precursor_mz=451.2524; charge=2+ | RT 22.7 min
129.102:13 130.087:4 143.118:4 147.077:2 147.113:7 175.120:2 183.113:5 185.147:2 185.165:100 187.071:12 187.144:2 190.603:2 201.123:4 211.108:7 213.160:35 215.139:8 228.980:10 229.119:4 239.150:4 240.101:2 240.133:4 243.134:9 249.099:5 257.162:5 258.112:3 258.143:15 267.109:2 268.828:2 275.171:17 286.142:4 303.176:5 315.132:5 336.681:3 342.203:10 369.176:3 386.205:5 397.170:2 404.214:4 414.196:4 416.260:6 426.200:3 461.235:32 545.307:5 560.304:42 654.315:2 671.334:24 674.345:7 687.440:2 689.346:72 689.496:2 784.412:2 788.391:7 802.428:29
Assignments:
- y(1) +K, 147.11
- y(2) +Q, 275.17
- y(3) +E, 404.21
- y(4) +G, 461.24
- y(5) +V, 560.30
- y(6) +E, 689.35
- y(7) +L, 802.43
- b(2) +VL, 213.16
- b(3) +E, 342.20
- y(1)-H2O, 129.10
- y(1)-NH3, 130.09
- y(2)-H2O, 257.16
- y(2)-NH3, 258.14
- y(3)-H2O, 386.21
- y(6)-H2O, 671.33
- y(7)-H2O, 784.41
- a(2), 185.17
- int GE, 187.07
- int EV-CO, 201.12
- int EV-H2O, 211.11
- int LE-CO, 215.14
- int EV, 229.12
- int LE, 243.13
- int EVG, 286.14
- int GEQ, 315.13
- int VGEQ, 414.20
What it could be:
1. VLEVGEQK	very strong, 99%
Elemental formula: C39H68N10O14 | Bond coverage: 7 of 7 | Neutral mass: 900.490 Da

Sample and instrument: The protease used was trypsin. Precursors were fragmented using HCD; instrument: Orbitrap Exploris 480.